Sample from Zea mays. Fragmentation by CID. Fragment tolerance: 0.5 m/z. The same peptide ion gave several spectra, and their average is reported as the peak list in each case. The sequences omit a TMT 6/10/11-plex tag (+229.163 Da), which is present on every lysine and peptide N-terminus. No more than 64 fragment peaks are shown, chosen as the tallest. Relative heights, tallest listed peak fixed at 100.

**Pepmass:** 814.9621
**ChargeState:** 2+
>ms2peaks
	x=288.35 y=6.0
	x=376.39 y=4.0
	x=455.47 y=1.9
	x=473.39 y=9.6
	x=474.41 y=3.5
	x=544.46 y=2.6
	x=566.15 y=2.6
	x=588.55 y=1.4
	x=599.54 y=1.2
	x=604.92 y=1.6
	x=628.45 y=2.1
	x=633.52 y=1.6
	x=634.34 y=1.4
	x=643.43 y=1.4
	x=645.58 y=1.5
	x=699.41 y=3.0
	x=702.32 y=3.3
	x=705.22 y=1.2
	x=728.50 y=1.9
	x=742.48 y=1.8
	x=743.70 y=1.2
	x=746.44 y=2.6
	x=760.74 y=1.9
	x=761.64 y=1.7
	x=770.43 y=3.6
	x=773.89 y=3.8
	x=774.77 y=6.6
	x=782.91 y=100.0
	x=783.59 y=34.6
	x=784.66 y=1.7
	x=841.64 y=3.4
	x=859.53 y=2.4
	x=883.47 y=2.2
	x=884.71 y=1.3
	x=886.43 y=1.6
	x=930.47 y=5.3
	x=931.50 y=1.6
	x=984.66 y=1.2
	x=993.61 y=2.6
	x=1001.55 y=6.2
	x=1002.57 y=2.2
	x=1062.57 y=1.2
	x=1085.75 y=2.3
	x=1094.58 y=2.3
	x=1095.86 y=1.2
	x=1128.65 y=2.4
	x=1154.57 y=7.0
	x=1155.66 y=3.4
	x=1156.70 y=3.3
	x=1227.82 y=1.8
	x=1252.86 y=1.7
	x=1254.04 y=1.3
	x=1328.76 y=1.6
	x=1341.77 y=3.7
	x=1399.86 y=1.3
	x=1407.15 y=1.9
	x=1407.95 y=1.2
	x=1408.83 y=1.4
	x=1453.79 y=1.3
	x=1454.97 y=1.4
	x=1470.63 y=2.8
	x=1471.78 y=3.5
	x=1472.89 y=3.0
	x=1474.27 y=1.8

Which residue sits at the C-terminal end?
R = arginine.

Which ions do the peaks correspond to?
y2 +LR 288.35; y6 628.45; y7 +A 699.41; y8 +A 770.43; y9 +L 883.47; y11 +TT 1085.75; b3 +ATA 473.39; b4 +A 544.46; b6 +TT 746.44; b7 +L 859.53; b8 +A 930.47; b9 +A 1001.55; b13 1341.77; b7-H2O 841.64; b3 isotope 474.41; b8 isotope 931.50; b9 isotope 1002.57

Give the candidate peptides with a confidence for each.
ATAATTLAAPAGDLR
Conf.: near certain
Other contenders: none found

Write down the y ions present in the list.
y2, y6, y7, y8, y9 and y11.